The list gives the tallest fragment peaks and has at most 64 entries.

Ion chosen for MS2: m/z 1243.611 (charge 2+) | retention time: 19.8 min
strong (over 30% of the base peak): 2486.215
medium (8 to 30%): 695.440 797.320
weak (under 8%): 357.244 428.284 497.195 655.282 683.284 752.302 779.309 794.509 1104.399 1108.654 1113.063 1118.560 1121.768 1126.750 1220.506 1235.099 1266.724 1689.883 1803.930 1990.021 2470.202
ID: FDYAWNPYYGTWQVPGIALPK (0.90)
PTMs: none
Molecular formula: C123H164N26O30
Backbone bonds with an ion: 9 of 20
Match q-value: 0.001
Neutral mass: 2485.207 Da
Residues whose order the peaks leave open: F1-A4, P7-Y9, G10-T11, W12-Q13, P15-I17, L19-K21
Assignments:
mz,ion
357.244,y3
428.284,y4
497.195,b4
655.282,a5
683.284,b5
695.440,y7
779.309,b6-H2O
794.509,y8
797.320,b6
1108.654,y10
1220.506,b9
1235.099,precursor-NH3++
1266.724,y12
1689.883,y15
1803.930,y16
1990.021,y17
2486.215,precursor

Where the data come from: Protein digestion was performed with trypsin. The spectra come from timsTOF Pro, and fragmentation was by CID.